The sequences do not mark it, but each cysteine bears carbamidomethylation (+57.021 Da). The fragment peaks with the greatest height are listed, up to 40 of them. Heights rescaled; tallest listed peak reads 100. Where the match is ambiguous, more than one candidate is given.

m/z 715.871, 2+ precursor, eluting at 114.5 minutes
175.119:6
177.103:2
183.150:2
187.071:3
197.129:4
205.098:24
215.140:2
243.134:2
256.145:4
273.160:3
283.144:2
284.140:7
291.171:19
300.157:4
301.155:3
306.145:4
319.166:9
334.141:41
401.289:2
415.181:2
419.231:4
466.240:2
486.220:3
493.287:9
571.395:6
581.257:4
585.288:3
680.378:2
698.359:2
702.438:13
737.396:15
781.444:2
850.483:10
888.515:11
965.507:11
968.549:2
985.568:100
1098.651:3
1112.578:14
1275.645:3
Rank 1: (ac)-LYFDIGTLYQR (prob. 85%)
Explained intensity: 26% | Source protein: Glutathione S-transferase delta (GST delta, Q60GK5) | Location: 99-109 | Species: Bombyx mori | Observed mass: 1429.727 Da | Order taken from the database: T7-L8, Y9-Q10
Peak identities:
  175.119 y(1)
  291.171 a(2)
  301.155 b(2)-H2O
  319.166 b(2)
  466.240 b(3)
  581.257 b(4)
  680.378 y(5)
  737.396 y(6)
  850.483 y(7)
  965.507 b(8)
  1112.578 y(9)
  1275.645 y(10)

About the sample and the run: The sample material stems from Bombyx mori. Conditions of this sample: material: whole animal; time: pupa, day 3 post-pupation; stage: pupa. Proteolysis was carried out with trypsin. The fragmentation method was HCD, and the measurements were made on Orbitrap Exploris 480.